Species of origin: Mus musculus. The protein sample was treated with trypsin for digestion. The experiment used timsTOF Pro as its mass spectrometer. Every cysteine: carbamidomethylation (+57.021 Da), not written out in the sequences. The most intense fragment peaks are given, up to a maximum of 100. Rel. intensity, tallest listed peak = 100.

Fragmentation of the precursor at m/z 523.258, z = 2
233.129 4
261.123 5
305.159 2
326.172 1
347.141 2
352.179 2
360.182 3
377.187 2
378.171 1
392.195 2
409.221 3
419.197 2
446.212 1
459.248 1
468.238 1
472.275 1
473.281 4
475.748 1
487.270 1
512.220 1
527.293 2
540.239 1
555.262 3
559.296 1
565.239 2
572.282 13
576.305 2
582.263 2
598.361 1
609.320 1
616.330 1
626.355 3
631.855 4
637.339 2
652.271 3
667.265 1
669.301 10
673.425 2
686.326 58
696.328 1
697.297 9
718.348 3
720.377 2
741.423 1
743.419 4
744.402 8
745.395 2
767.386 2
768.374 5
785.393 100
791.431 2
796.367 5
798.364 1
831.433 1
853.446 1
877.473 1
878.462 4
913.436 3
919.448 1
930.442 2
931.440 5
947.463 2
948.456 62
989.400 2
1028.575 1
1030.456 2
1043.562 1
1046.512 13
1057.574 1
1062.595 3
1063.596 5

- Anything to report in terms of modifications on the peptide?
  No, there is none to report.

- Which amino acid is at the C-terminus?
  Arginine, symbol R.

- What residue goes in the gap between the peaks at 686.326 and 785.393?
  The separation is 99.067, consistent with valine (V) at residue mass 99.068.

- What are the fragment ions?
  y3 +SFR	409.221
y4 +Y	572.282
y5 +N	686.326
y6 +V	785.393
y7 +Y	948.456
b2 +PY	261.123
y2-NH3	305.159
y3-NH3	392.195
y5-NH3	669.301
y6-H2O	767.386
y6-NH3	768.374
y7-H2O	930.442
a2	233.129

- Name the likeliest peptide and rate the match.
  #1 PYVNYSFR 99%